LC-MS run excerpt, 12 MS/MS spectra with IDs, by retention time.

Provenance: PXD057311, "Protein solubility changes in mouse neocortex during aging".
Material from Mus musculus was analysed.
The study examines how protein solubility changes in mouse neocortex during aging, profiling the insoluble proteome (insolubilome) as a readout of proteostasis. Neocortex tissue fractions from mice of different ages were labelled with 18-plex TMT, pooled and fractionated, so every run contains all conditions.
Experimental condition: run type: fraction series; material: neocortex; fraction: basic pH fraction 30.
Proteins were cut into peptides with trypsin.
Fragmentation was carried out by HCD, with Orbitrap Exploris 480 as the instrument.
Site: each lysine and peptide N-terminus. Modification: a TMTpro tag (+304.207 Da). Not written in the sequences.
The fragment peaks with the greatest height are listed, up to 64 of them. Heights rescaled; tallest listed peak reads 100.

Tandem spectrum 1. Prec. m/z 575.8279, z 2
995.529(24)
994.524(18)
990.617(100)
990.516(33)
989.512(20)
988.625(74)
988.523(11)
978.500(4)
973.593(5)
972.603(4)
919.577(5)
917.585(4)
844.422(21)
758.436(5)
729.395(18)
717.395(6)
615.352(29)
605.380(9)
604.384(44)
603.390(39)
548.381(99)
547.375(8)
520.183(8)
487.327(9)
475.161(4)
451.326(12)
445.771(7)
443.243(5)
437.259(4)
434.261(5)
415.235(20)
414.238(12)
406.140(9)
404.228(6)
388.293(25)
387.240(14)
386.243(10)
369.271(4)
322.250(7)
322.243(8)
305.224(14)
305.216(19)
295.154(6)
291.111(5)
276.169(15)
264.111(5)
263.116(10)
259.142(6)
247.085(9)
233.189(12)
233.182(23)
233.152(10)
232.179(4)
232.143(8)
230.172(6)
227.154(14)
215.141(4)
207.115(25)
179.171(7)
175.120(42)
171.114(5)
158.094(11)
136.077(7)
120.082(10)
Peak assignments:
y1 +R 175.120
y2 +T 276.169
y3 +Q 404.228
y6 +LAE 717.395
b1 +E 434.261
y1-NH3 158.094
y2-NH3 259.142
intact tag 305.216
Suggested sequence: ELAEQTR [90%]
Modified residues: only the fixed ones
Elemental formula: C42[13C]7H84N12[15N]2O17
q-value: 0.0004
Measured neutral mass: 1149.641 Da
Order not fixed by the main ion series: L2-E4

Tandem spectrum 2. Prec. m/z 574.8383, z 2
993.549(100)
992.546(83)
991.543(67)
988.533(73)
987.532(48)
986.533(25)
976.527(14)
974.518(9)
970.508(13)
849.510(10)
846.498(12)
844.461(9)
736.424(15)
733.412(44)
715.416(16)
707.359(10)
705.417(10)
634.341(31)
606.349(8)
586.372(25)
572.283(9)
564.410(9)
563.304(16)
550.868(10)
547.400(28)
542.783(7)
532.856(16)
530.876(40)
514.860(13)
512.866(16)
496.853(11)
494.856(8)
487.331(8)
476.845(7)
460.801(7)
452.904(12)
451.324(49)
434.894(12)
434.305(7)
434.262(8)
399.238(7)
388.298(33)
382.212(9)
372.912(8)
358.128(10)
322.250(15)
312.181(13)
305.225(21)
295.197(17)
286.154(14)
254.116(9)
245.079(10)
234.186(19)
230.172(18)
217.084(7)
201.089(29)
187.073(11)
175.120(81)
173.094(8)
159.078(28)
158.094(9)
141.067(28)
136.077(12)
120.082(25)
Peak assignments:
y1 +R 175.120
y5 586.372
y6 +E 715.416
b1 +E 434.262
b2 +E 563.304
b3 +A 634.341
b4 +V 733.412
b5 +L 846.498
y1-NH3 158.094
y2-NH3 286.154
y3-NH3 399.238
a3 606.349
a4 705.417
Suggested sequence: EEAVLQR [98%]
Modified residues: only the fixed ones
Elemental formula: C43[13C]7H86N12[15N]2O16
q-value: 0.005
Measured neutral mass: 1147.662 Da
Order not fixed by the main ion series: none

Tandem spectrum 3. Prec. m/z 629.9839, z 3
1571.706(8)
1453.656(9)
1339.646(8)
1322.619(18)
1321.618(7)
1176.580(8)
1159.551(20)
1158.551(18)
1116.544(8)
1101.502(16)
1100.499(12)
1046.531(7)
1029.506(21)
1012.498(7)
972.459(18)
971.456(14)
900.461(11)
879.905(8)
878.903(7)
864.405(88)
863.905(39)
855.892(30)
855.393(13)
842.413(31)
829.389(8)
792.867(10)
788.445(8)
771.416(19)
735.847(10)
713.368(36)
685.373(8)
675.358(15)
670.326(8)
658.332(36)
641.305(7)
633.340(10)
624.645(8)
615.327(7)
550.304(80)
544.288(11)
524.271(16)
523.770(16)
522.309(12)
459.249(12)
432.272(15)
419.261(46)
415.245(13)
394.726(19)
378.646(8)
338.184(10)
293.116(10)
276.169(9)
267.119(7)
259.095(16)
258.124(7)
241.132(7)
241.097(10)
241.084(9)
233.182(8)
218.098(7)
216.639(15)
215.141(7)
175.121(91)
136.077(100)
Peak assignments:
y1 +R 175.121
y3 +TR 432.272
y3++ 216.639
y5 +NE 675.358
y5++ 338.184
y6 +I 788.445
y6++ 394.726
y7++ +E 459.249
y8 +E 1046.531
y8++ 523.770
b1 +N 419.261
b2 +M 550.304
b3 +Y 713.368
b4 +E 842.413
b5 +E 971.456
b6 +E 1100.499
y3-NH3 415.245
y4-NH3 544.288
y5-NH3 658.332
y6-NH3 771.416
y7-NH3 900.461
y8-NH3 1029.506
y9-NH3 1158.551
y10-NH3 1321.618
a2 522.309
a3 685.373
int. EE-H2O 241.084
int. EE 259.095
int. YE 293.116
imm(Y) 136.077
y8++ isotope 524.271
b6 isotope 1101.502
y9-NH3 isotope 1159.551
Suggested sequence: NMYEEEINETRR [99%]
Modified residues: only the fixed ones
Elemental formula: C72[13C]7H127N21[15N]2O28S
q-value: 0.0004
Measured neutral mass: 1886.930 Da
Order not fixed by the main ion series: N8-E9, T10-R11

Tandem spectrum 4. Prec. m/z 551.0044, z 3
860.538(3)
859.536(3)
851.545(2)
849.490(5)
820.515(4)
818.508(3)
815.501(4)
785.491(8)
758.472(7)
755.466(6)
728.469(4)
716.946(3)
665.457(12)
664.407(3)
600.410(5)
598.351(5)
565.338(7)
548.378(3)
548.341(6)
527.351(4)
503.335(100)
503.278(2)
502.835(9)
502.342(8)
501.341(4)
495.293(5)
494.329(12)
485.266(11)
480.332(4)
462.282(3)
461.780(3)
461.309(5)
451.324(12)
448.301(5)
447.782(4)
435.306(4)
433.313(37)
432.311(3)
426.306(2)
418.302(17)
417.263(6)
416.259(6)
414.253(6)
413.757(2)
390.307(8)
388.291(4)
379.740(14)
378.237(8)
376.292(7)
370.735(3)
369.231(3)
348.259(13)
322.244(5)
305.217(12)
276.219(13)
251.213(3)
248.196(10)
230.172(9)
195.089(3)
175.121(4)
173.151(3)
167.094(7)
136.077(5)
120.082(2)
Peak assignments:
y1 +K 451.324
y3 +LT 665.457
y5 +GH 859.536
b1 +L 418.302
b2 +M(ox) 565.338
b3 +V 664.407
b5 +QG 849.490
y1-H2O 433.313
y4-NH3 785.491
b2-CH4SO 501.341
b3-CH4SO 600.410
b4-CH4SO 728.469
b6-NH3++ 485.266
a1 390.307
intact tag 305.217
y5 isotope 860.538
Suggested sequence: LM(ox)VQGHLTK [99%]
Modified residues: oxidation on M2
Elemental formula: C61[13C]14H129N15[15N]4O19S
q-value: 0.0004
Measured neutral mass: 1649.991 Da
Order not fixed by the main ion series: L7-T8

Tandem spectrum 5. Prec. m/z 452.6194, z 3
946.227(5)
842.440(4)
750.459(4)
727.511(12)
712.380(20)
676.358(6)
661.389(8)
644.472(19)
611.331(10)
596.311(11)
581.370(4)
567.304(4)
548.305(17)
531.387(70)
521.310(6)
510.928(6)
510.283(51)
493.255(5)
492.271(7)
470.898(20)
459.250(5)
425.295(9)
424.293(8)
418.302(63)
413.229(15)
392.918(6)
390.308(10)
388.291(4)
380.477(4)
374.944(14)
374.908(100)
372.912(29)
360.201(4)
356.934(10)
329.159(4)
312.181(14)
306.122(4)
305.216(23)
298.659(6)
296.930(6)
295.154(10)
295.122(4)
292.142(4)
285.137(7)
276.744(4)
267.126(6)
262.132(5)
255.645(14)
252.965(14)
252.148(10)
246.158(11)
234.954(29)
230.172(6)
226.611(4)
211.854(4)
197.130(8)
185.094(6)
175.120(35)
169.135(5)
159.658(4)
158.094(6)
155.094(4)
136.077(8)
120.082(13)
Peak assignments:
y1 +R 175.120
y2 +H 312.181
y3 +T 413.229
y4 +P 510.283
y4++ 255.645
y5 +T 611.331
y6 +T 712.380
b1 +L 418.302
b2 +L 531.387
b3 +L 644.472
y1-NH3 158.094
y2-NH3 295.154
y4-H2O 492.271
y4-NH3 493.255
b4-H2O 727.511
a1 390.308
intact tag 305.216
Suggested sequence: LLLTTPTHR [99%]
Modified residues: only the fixed ones
Elemental formula: C55[13C]7H107N15[15N]2O16
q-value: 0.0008
Measured neutral mass: 1354.836 Da
Order not fixed by the main ion series: none

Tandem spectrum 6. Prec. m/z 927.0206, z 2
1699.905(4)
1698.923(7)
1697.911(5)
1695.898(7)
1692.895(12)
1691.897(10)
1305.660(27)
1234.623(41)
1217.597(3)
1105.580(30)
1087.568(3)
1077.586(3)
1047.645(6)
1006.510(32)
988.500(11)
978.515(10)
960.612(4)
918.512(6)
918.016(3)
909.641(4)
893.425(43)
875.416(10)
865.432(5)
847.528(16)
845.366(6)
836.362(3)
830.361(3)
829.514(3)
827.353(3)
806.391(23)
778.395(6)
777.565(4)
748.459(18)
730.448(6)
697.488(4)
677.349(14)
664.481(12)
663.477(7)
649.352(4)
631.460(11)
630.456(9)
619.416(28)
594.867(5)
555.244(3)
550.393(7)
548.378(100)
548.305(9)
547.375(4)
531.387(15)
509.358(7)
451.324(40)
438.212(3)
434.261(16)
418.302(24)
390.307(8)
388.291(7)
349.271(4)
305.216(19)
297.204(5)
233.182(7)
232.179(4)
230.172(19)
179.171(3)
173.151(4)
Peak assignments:
y1 +K 451.324
y2 +P 548.378
y3 +A 619.416
y4 +E 748.459
y5 +V 847.528
y6 +I 960.612
y7 +S 1047.645
b1 +E 434.261
b2 +N 548.305
b3 +E 677.349
b4 +E 806.391
b5 +S 893.425
b6 +I 1006.510
b7 +V 1105.580
b8 +E 1234.623
b9 +A 1305.660
y4-H2O 730.448
y5-H2O 829.514
b5-H2O 875.416
b6-H2O 988.500
b7-H2O 1087.568
b8-NH3 1217.597
a3 649.352
a4 778.395
a5 865.432
a6 978.515
a7 1077.586
precursor-H2O++ 918.016
precursor-NH3++ 918.512
intact tag 305.216
Suggested sequence: ENEESIVEAPK [99%]
Modified residues: only the fixed ones
Elemental formula: C68[13C]14H135N15[15N]4O28
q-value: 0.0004
Measured neutral mass: 1852.027 Da
Order not fixed by the main ion series: none

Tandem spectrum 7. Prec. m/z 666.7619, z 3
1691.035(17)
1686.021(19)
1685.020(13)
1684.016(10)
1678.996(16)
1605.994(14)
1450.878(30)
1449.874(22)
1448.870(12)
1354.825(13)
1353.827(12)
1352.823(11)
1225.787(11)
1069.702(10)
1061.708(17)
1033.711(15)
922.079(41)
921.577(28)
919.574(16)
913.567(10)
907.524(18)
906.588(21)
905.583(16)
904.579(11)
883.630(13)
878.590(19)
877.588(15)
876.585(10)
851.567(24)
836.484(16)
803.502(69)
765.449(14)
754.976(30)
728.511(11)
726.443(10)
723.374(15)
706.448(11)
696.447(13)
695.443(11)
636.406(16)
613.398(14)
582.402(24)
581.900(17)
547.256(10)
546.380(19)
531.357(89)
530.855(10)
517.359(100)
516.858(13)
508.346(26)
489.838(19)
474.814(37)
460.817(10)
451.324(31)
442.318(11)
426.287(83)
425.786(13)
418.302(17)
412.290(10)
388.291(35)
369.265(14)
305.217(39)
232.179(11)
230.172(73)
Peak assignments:
y1 +K 451.324
y2 +G 508.346
y3 +Q 636.406
y4 +E 765.449
y5 +A 836.484
y6 +A 907.524
b1 +L 418.302
b3++ +KQ 489.838
b4++ +L 546.380
b5++ +A 581.900
intact tag 305.217
b5++ isotope 582.402
Suggested sequence: LKQLAAEQGK [90%]
Modified residues: only the fixed ones
Elemental formula: C71[13C]21H159N17[15N]6O24
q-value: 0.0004
Measured neutral mass: 1997.264 Da
Order not fixed by the main ion series: K2-Q3

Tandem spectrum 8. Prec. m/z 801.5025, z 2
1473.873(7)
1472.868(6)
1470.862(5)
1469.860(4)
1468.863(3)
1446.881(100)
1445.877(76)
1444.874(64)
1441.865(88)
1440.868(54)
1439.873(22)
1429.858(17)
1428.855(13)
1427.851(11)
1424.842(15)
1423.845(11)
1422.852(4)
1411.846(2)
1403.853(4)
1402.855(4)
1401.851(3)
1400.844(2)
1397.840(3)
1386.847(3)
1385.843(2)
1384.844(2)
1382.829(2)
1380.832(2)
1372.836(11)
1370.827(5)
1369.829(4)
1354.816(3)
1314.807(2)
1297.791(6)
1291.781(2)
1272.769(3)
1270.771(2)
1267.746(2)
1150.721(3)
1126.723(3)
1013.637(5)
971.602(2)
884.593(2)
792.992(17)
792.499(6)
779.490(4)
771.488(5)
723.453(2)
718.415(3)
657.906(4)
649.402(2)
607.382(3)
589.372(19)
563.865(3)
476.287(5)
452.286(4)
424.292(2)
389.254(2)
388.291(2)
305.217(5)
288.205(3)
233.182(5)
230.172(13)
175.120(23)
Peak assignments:
y1 +R 175.120
y2 +L 288.205
y3 +T 389.254
y4 +S 476.287
y5 +L 589.372
y6 +E 718.415
y7 +K 1150.721
b1 +F 452.286
b2 +K 884.593
b3 +E 1013.637
b4 +L 1126.723
b4++ 563.865
b5++ +S 607.382
b6 +T 1314.807
b6++ 657.906
a1 424.292
precursor-H2O++ 792.499
precursor-NH3++ 792.992
intact tag 305.217
Suggested sequence: FKELSTLR [99%]
Modified residues: only the fixed ones
Elemental formula: C61[13C]14H126N14[15N]4O19
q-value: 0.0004
Measured neutral mass: 1600.990 Da
Order not fixed by the main ion series: none

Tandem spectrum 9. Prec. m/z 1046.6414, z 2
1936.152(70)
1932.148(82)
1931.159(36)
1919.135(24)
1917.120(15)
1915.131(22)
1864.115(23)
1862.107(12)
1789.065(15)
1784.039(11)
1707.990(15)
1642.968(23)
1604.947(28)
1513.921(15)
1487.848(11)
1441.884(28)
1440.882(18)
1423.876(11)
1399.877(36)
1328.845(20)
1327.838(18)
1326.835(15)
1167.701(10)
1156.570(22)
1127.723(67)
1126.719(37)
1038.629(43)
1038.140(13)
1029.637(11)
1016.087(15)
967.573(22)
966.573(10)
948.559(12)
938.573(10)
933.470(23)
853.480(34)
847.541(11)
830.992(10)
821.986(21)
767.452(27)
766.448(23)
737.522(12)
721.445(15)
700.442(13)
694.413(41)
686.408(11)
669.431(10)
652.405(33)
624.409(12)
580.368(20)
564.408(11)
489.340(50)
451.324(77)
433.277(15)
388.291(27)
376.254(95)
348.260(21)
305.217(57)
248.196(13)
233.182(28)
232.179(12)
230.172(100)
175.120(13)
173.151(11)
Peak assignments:
y1 +K 451.324
y2 +E 580.368
y3 +N 694.413
y4 +K 1126.719
y6 +SI 1326.835
y7 +N 1440.882
b1 +A 376.254
b2 +L 489.340
b3 +Y 652.405
b4 +N 766.448
b5 +S 853.480
b6 +I 966.573
b6-H2O 948.559
a1 348.260
a3 624.409
a6 938.573
intact tag 305.217
y6 isotope 1327.838
y6 2nd isotope 1328.845
y7 isotope 1441.884
Suggested sequence: ALYNSIKNEK [99%]
Modified residues: only the fixed ones
Elemental formula: C76[13C]21H161N17[15N]6O26
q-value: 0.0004
Measured neutral mass: 2091.268 Da
Order not fixed by the main ion series: none

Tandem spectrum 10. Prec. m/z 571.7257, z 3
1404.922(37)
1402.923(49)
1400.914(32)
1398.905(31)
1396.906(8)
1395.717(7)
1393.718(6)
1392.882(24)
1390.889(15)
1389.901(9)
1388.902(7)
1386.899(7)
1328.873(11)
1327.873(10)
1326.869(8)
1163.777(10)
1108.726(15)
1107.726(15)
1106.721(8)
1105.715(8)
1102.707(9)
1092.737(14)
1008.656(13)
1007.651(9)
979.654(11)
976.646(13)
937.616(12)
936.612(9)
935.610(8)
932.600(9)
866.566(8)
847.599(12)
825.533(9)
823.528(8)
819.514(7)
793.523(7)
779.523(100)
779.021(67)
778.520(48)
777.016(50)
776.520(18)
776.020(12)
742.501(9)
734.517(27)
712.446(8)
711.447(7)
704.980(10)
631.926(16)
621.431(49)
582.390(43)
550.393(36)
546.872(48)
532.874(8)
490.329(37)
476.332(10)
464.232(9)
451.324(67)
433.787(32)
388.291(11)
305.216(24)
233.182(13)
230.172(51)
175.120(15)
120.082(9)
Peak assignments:
y1 +K 451.324
y2 +V 550.393
y3 +A 621.431
y4 +L 734.517
y5 +L 847.599
y6 +E 976.646
b2 +KE 866.566
b2++ 433.787
b3 +L 979.654
b3++ 490.329
b4 +L 1092.737
b4++ 546.872
b5 +A 1163.777
b5++ 582.390
b6++ +V 631.926
intact tag 305.216
Suggested sequence: KELLAVK [99%]
Modified residues: only the fixed ones
Elemental formula: C61[13C]21H144N12[15N]6O19
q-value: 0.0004
Measured neutral mass: 1712.155 Da
Order not fixed by the main ion series: none

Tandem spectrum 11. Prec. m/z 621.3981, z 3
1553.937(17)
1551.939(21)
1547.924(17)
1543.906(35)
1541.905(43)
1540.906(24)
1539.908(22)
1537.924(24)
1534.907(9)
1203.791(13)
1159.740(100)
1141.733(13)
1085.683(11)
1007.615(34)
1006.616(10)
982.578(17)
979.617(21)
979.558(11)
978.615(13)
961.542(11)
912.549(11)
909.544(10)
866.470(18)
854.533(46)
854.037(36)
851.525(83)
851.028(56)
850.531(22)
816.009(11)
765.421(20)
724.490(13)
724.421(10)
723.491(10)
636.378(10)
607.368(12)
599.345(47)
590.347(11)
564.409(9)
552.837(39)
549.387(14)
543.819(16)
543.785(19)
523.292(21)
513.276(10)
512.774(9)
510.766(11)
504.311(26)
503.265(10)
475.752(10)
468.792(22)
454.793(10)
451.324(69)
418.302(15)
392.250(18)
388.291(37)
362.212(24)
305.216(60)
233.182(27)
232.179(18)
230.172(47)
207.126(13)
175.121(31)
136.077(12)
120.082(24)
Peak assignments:
y1 +K 451.324
y4++ +TIK 549.387
b1 +S 392.250
b2 +M 523.292
b3 +L 636.378
b4 +E 765.421
b5 +T 866.470
b6 +I 979.558
b6-H2O 961.542
intact tag 305.216
Suggested sequence: SMLETIKK [90%]
Modified residues: only the fixed ones
Elemental formula: C65[13C]21H151N13[15N]6O22S
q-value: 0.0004
Measured neutral mass: 1861.172 Da
Order not fixed by the main ion series: none

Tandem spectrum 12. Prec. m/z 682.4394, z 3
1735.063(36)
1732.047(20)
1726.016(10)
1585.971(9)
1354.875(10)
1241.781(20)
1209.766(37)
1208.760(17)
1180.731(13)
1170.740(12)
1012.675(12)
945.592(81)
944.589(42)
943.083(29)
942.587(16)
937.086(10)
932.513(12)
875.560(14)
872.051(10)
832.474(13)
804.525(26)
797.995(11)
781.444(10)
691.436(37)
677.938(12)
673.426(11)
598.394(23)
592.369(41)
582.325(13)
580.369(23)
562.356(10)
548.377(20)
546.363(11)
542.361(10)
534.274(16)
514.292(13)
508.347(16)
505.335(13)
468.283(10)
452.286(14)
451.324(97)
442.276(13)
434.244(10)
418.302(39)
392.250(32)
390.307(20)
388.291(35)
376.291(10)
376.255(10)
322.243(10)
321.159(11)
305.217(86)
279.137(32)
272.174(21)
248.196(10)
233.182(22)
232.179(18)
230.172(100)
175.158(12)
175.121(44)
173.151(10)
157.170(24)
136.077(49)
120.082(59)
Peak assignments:
y1 +K 451.324
y2 +E 580.369
y3 +K 1012.675
y4++ +A 542.361
y5 +S 1170.740
y6 +A 1241.781
y7 +I 1354.875
y7++ 677.938
b1 +S 392.250
b2 +L 505.335
b3 +S 592.369
b4 +V 691.436
b5 +I 804.525
b6 +A 875.560
b10++ 797.995
y2-H2O 562.356
b4-H2O 673.426
b7-H2O 944.589
intact tag 305.217
Suggested sequence: SLSVIASAKEK [99%]
Modified residues: only the fixed ones
Elemental formula: C73[13C]21H164N16[15N]6O26
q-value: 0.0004
Measured neutral mass: 2044.296 Da
Order not fixed by the main ion series: none